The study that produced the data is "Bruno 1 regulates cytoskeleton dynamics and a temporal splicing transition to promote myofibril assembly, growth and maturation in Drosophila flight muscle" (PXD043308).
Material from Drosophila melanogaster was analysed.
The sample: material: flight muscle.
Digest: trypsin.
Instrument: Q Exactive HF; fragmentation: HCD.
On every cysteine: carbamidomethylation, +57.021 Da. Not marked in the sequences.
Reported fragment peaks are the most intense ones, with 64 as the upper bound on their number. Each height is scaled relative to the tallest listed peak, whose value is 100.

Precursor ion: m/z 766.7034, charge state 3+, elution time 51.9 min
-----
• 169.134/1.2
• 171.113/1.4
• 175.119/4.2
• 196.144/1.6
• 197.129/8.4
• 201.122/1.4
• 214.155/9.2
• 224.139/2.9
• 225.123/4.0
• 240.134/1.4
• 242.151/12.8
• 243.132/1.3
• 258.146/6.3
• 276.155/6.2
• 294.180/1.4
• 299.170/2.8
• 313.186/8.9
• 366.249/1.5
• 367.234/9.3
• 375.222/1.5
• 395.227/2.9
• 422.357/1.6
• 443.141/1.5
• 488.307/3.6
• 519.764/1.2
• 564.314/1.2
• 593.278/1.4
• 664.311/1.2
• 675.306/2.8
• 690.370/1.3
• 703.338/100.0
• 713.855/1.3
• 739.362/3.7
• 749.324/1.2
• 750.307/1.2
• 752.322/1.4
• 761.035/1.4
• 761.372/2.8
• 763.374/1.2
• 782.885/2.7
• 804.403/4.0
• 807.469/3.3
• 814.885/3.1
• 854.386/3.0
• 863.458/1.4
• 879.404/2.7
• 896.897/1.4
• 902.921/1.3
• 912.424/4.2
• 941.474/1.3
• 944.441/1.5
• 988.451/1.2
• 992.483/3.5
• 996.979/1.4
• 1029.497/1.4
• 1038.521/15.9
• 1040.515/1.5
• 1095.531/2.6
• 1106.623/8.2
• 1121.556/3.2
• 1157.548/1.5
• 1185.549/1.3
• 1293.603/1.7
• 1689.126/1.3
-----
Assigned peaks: 276.155: y2+ +EK; 375.222: y3+ +V; 488.307: y4+ +L; 690.370: y6+ +SD; 804.403: y7+ +N; 941.474: y8+ +H; 1038.521: y9+ +P; 519.764: y9++; 1185.549: y10+ +M(+15.99); 593.278: y10++; 713.855: y12++ +LQ; 814.885: y14++ +SD; 879.404: y15++ +E; 242.151: b2+ +QL; 299.170: b3+ +G; 258.146: y2-H2O+; 1121.556: y10-CH4SO+; 782.885: y14-CH4SO++; 224.139: b2-H2O+; 225.123: b2-NH3+; 395.227: b4-NH3+; 739.362: b7-H2O+; 854.386: b8-H2O+; 1095.531: b10-H2O+; 896.897: b16-H2O++; 214.155: a2+; 761.035: precursor-NH3+++; 761.372: precursor-NH3+++ isotope
Ranking:
* QLGIEESDLQM(+15.99)PHNSDLVEK 99%
Molecular formula: C96H156N26O37S | Matched intensity: 36% | From protein: Large ribosomal subunit protein mL44 (mRpL44, Q7K141) | Protein's organism: Drosophila melanogaster | Observed mass: 2297.088 Da